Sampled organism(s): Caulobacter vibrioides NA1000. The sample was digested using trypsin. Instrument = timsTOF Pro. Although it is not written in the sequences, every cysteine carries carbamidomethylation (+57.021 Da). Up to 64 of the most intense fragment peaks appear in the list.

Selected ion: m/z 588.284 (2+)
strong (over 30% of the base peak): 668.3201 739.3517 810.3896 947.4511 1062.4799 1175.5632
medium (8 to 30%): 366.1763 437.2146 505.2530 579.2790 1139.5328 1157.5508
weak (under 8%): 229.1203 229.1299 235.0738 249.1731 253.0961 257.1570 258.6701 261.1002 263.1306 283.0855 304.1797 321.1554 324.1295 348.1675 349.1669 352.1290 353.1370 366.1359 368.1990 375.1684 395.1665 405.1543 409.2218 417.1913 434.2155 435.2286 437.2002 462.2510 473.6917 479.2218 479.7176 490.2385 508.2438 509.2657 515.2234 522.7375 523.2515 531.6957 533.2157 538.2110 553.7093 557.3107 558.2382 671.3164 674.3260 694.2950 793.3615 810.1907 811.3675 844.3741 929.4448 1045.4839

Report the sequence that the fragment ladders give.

For precursor m/z 588.284 and charge 2+: neutral mass 1174.553 Da.

y series, C-terminal end first, starting from the mass of water plus a proton (19.018):
y? 434.2155: +415.1977 = a gap that this step does not resolve
y? 505.2530: +71.0375 = A
y? 668.3201: +163.0671 = Y
y? 739.3517: +71.0316 = A
y? 810.3896: +71.0379 = A
y? 947.4511: +137.0615 = H
y? 1062.4799: +115.0288 = D
The last y ion falls 113.08 short of MH+, which corresponds to L/I

The b series goes from the N-terminus, and its starting value is a proton (1.007):
b2 229.1203: +228.1130 = maybe D + L/I, or E + V, or M + P; order not shown
b3 366.1763: +137.0560 = H
b4 437.2146: +71.0383 = A
b5 508.2438: +71.0292 = A
b6 671.3164: +163.0726 = Y

What the steps support is LDHAAYA[415.1977]; they leave the rest open. Leu and Ile weigh the same, so both are written L.

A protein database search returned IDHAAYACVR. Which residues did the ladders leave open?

- C[Carbamidomethyl]VR: calculated 415.200, observed 415.1977
Calculated mass 1174.555 Da; observed 1174.553 Da.

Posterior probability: 99%
Matched peaks: b2 at 229.1203, y2-NH3 at 257.1570, internal DHA at 324.1295, b3-H2O at 348.1675, b3 at 366.1763, internal DHAA at 395.1665, a4 at 409.2218, y3-NH3 at 417.1913, y3 at 434.2155, b4 at 437.2146, b5-H2O at 490.2385, y4 at 505.2530, b5 at 508.2438, y9-H2O^2+ at 522.7375, prec-H2O^2+ at 579.2790, y5 at 668.3201, b6 at 671.3164, y6 at 739.3517, y7-NH3 at 793.3615, y7 at 810.3896, y8 at 947.4511, y9 at 1062.4799, prec at 1175.5632